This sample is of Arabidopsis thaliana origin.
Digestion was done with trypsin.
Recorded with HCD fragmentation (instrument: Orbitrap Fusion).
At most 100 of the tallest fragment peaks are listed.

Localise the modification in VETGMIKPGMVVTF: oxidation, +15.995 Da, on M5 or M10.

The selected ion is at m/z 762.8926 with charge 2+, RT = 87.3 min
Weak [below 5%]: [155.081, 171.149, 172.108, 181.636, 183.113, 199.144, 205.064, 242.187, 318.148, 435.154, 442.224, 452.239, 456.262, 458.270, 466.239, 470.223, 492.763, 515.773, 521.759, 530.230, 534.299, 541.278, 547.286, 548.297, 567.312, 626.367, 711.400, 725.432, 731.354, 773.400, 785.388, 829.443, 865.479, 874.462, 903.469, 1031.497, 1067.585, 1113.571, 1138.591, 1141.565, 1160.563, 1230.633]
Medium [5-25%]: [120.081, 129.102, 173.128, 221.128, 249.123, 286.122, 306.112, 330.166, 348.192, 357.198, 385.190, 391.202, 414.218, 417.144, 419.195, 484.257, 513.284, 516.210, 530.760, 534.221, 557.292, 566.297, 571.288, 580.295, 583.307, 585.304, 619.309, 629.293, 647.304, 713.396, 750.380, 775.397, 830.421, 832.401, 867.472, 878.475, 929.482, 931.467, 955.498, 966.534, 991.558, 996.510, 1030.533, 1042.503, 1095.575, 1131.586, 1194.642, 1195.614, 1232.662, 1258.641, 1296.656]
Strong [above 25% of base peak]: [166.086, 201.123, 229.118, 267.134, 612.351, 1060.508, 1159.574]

The modification sits at M5, so the peptide is VETGM[+15.9949]IKPGMVVTF. Looking at b5+ at 534.221, b6+ at 647.304 and y8+ at 878.475, the match is with M5, not with M10.

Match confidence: 99%
Fragment ions: 166.086 is y1+ +F | 267.134 is y2+ +T | 750.380 is y7+ | 878.475 is y8+ +K | 991.558 is y9+ +I | 1138.591 is y10+ +M[+15.9949] | 1195.614 is y11+ +G | 1296.656 is y12+ +T | 229.118 is b2+ +VE | 330.166 is b3+ +T | 534.221 is b5+ +GM[+15.9949] | 647.304 is b6+ +I | 775.397 is b7+ +K | 929.482 is b9+ +PG | 1060.508 is b10+ +M | 530.760 is b10++ | 1159.574 is b11+ +V | 580.295 is b11++ | 1258.641 is b12+ +V | 249.123 is y2-H2O+ | 348.192 is y3-H2O+ | 1232.662 is y12-CH4SO+ | 470.223 is b5-CH4SO+ | 516.210 is b5-H2O+ | 583.307 is b6-CH4SO+ | 629.293 is b6-H2O+ | 711.400 is b7-CH4SO+ | 996.510 is b10-CH4SO+ | 1042.503 is b10-H2O+ | 521.759 is b10-H2O++ | 1095.575 is b11-CH4SO+ | 1141.565 is b11-H2O+ | 571.288 is b11-H2O++ | 1194.642 is b12-CH4SO+ | 201.123 is a2+ | 619.309 is a6+ | 1131.586 is a11+ | 155.081 is PG internal | 171.149 is VV-CO internal | 199.144 is VV internal | 205.064 is GM[+15.9949] internal | 242.187 is IK internal | 286.122 is PGM internal | 306.112 is TGM[+15.9949] internal | 318.148 is GM[+15.9949]I internal | 385.190 is PGMV internal | 414.218 is KPGM internal | 419.195 is TGM[+15.9949]I internal | 435.154 is ETGM[+15.9949] internal | 484.257 is PGMVV internal | 585.304 is PGMVVT internal | 120.081 is imm. F